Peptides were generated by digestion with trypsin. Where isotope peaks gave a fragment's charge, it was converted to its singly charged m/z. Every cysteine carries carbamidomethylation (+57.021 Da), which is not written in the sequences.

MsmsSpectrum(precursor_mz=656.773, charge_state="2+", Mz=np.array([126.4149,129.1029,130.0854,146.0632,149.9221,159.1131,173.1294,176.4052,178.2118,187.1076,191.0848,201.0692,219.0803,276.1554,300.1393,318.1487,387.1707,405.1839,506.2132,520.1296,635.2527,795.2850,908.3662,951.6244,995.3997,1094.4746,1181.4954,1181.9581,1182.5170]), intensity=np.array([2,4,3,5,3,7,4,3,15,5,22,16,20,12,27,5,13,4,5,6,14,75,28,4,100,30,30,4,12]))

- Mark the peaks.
  - 995.3997: y8
- 795.2850: y6
- 1094.4746: y9
- 1181.4954: y10
- 908.3662: y7
- 300.1393: b3-H2O
- 191.0848: a2
- 219.0803: b2
- 201.0692: b2-H2O
- 635.2527: y5
- 387.1707: b4-H2O
- 276.1554: y2
- 159.1131: int SV-CO
- 506.2132: y4
- 318.1487: b3
- 187.1076: int SV
- 405.1839: b4
- 129.1029: y1-H2O
- 130.0854: y1-NH3

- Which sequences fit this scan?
  MSVSICEDDEK
Confidence: confident